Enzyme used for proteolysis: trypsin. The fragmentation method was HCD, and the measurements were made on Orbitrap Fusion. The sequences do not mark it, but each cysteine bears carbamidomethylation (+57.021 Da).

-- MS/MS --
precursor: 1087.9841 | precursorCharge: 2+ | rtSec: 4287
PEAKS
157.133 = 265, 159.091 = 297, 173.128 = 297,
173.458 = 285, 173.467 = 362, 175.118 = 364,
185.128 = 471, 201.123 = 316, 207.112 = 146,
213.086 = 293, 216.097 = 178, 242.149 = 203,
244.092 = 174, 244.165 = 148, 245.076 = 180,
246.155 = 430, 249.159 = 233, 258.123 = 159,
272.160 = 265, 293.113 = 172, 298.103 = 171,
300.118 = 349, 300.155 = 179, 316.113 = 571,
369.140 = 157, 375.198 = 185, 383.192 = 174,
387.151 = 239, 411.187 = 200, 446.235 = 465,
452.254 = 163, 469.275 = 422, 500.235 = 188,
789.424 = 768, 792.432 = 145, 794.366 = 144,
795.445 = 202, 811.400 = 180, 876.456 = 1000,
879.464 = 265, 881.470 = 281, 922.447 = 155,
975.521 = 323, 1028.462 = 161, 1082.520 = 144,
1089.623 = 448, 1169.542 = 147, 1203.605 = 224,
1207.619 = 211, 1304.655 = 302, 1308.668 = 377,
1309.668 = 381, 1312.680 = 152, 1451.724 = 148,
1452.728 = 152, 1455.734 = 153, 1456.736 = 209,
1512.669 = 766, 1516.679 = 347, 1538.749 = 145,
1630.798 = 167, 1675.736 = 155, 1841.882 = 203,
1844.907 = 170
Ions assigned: y6 811.400 | y9 +GVD 1082.520 | y10 +S 1169.542 | y13 +PDM 1512.669 | y14 +Y 1675.736 | b2 +ED 245.076 | b3 +A 316.113 | b5 +IA 500.235 | b3-H2O 298.103 | b4-H2O 411.187
Suggested sequence: EDAIAYPDMSGVDQYMEIK (prob. 45%) or EDAIAYPDMSGVDQYMELK (prob. 45%)
I/L variants: identical fragment masses.